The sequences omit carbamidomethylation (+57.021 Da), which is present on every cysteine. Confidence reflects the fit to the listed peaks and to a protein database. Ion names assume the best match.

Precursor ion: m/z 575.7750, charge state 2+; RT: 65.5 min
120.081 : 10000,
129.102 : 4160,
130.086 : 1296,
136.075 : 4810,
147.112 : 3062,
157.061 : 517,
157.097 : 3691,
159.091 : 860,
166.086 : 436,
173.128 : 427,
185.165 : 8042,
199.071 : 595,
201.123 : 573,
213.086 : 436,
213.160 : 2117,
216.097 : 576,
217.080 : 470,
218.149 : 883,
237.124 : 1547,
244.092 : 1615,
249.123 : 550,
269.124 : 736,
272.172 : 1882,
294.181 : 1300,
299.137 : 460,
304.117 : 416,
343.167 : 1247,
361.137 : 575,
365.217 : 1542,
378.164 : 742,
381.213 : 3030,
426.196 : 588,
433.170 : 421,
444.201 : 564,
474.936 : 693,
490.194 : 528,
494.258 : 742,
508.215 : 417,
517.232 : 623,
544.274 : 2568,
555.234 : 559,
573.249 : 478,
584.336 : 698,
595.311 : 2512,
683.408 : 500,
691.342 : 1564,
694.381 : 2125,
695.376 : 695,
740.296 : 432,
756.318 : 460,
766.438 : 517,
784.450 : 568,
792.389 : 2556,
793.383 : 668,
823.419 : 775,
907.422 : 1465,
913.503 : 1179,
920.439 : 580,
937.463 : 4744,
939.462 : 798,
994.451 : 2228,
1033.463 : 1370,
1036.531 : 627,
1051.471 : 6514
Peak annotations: 147.11 is y1+ +K | 294.18 is y2+ +F | 381.21 is y3+ +S | 544.27 is y4+ +Y | 691.34 is y5+ +F | 792.39 is y6+ +T | 907.42 is y7+ +D | 994.45 is y8+ +S | 1051.47 is y9+ +G | 157.10 is b2+ +VG | 130.09 is y1-NH3+ | 1033.46 is y9-H2O+ | 517.23 is y9-H2O++ | 129.10 is a2+ | 199.07 is internal-DT-H2O | 217.08 is internal-DT | 249.12 is internal-TF | 361.14 is internal-GSDT | 120.08 is imm. F | 136.08 is imm. Y
Matches:
1. VGSDTFYSFK (very strong)
Mods: none
Monoisotopic mass: 1149.5342 Da
Precursor mass error: +1.0 ppm
Cleavages seen: 9 of 9
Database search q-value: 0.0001
From protein: Kininogen-1 (KNG1, P01042)
Specificity: one end was not made by the enzyme

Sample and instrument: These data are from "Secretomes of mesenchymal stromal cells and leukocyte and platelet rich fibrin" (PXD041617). Species: Homo sapiens. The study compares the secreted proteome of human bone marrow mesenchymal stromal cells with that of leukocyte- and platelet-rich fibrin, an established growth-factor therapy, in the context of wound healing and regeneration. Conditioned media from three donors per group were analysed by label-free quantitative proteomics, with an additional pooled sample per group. The sample: material: L-PRF conditioned medium; extract: conditioned medium, 3 kDa ultrafiltration. Protease for the digest: trypsin. Peptides were fragmented with HCD and the spectra were recorded on LTQ Orbitrap Elite.